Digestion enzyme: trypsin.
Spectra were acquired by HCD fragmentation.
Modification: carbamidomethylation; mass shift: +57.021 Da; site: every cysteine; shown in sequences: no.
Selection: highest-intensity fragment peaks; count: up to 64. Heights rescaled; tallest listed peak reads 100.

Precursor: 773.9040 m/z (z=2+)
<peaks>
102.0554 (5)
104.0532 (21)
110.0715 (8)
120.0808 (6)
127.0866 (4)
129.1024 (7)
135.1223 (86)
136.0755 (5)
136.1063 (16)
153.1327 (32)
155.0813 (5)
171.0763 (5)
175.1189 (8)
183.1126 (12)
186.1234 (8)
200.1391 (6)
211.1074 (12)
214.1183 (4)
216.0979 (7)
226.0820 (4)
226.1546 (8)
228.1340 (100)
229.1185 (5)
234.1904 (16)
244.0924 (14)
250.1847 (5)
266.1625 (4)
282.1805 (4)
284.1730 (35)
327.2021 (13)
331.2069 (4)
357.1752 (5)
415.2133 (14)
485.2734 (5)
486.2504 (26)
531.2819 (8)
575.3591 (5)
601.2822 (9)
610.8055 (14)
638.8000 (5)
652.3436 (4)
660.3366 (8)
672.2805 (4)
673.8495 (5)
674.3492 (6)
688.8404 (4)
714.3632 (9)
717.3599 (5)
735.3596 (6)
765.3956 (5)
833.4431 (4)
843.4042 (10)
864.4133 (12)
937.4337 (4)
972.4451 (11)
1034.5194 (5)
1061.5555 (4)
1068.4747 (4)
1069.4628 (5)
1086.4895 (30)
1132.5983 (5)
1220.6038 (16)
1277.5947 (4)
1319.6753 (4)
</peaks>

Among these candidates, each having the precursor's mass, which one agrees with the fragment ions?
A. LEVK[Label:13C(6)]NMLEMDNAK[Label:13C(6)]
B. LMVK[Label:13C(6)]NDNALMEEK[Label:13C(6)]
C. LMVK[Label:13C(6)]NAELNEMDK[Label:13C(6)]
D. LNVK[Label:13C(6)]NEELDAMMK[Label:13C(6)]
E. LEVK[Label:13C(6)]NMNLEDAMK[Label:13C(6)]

D
The b and y ions that match come to 2 for A, 3 for B, 2 for C, 21 for D and 3 for E.

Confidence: 0.99
Annotated peaks: [(228.1340, "b2"), (135.1223, "y1-H2O"), (284.1730, "y2"), (153.1327, "y1"), (1086.4895, "y9"), (486.2504, "y4"), (104.0532, "immonium M"), (234.1904, "internal VK[Label:13C(6)]"), (136.1063, "y1-NH3"), (1220.6038, "y10"), (244.0924, "internal NE"), (415.2133, "y3"), (610.8055, "y10++"), (327.2021, "b3"), (211.1074, "b2-NH3"), (972.4451, "y8"), (843.4042, "y7"), (601.2822, "y5"), (714.3632, "y6"), (186.1234, "internal NV-CO"), (531.2819, "b9++"), (660.3366, "y11++"), (216.0979, "internal NE-CO"), (200.1391, "a2"), (575.3591, "b5"), (717.3599, "y12++"), (1132.5983, "b10"), (765.3956, "p-NH3++"), (229.1185, "internal LD"), (1069.4628, "y9-NH3"), (102.0554, "immonium E"), (266.1625, "y2-H2O"), (214.1183, "internal NV"), (1319.6753, "y11"), (226.0820, "internal NE-H2O"), (688.8404, "b12-H2O++"), (1068.4747, "y9-H2O"), (833.4431, "b7"), (1061.5555, "b9")]